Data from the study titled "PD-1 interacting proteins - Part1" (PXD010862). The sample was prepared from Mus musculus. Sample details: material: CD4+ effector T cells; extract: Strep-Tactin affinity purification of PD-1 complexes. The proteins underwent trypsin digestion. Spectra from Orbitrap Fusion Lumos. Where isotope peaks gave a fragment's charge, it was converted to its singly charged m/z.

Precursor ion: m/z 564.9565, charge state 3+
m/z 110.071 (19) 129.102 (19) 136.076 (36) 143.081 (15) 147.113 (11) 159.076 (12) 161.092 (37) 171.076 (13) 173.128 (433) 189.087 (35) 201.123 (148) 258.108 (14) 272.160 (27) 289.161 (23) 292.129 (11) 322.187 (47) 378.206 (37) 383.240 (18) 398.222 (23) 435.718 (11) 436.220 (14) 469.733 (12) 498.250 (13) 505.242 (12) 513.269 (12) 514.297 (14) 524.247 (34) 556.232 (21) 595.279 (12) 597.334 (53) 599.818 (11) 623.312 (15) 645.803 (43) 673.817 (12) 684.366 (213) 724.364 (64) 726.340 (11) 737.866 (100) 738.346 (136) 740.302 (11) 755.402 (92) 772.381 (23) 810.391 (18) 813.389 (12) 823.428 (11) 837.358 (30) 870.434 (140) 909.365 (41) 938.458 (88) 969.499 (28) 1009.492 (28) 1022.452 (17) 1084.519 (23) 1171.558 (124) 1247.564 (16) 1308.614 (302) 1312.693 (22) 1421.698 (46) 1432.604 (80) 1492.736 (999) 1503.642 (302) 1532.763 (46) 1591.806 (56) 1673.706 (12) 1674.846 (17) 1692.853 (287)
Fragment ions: 147.113 y1, 383.240 y3, 597.334 y5, 684.366 y6, 755.402 y7, 378.206 y7(2+), 870.434 y8, 435.718 y8(2+), 969.499 y9, 1084.519 y10, 1171.558 y11, 1308.614 y12, 1421.698 y13, 1492.736 y14, 498.250 y14(3+), 1591.806 y15, 201.123 b2, 272.160 b3, 724.364 b7, 823.428 b8, 938.458 b9, 469.733 b9(2+), 1009.492 b10, 129.102 y1-H2O, 645.803 y12-H2O(2+), 737.866 y14-H2O(2+), 173.128 a2, 1692.853 precursor, 159.076 internal AS, 322.187 internal AIH, 110.071 imm. H
Interpretation: TVAIHSDVDASS[+27.9949]VHVK, 0.85
Mods: formylation on S12
Calculated mass: 1691.8479 Da
Bond coverage: 13 of 15
Precursor neutral mass: 1691.848 Da
Order not shown by the fragments: S12-V13, H14-V15